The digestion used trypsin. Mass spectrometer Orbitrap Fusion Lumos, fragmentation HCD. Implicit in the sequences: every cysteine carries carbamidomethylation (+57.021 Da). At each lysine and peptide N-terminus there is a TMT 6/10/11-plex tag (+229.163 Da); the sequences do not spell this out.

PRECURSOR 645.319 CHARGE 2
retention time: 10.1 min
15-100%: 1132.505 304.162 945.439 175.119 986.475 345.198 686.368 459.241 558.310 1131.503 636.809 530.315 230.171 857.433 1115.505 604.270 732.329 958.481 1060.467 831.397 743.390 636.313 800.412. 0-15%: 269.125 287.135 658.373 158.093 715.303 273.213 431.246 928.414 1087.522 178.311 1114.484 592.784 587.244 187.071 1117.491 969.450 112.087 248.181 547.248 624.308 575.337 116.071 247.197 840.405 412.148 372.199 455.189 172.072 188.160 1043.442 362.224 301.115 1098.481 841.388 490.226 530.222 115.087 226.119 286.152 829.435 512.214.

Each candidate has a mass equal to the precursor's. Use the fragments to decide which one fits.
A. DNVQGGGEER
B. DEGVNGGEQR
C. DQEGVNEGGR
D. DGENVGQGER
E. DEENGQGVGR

DNVQGGGEER, choice A.

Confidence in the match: near certain
Annotation:
* 175.119 = y(1)
* 304.162 = y(2)
* 490.226 = y(4)
* 547.248 = y(5)
* 604.270 = y(6)
* 732.329 = y(7)
* 831.397 = y(8)
* 945.439 = y(9)
* 345.198 = b(1)
* 459.241 = b(2)
* 558.310 = b(3)
* 686.368 = b(4)
* 743.390 = b(5)
* 800.412 = b(6)
* 857.433 = b(7)
* 986.475 = b(8)
* 158.093 = y(1)-NH3
* 286.152 = y(2)-H2O
* 287.135 = y(2)-NH3
* 530.222 = y(5)-NH3
* 587.244 = y(6)-NH3
* 715.303 = y(7)-NH3
* 928.414 = y(9)-NH3
* 840.405 = b(7)-NH3
* 969.450 = b(8)-NH3
* 431.246 = a(2)
* 530.315 = a(3)
* 658.373 = a(4)
* 829.435 = a(7)
* 958.481 = a(8)
* 636.313 = precursor-H2O²⁺
* 636.809 = precursor-NH3²⁺
* 172.072 = int(GGG)
* 187.071 = int(GE)
* 301.115 = int(GGGE)
* 112.087 = Imm-R-NH3
* 230.171 = tag ion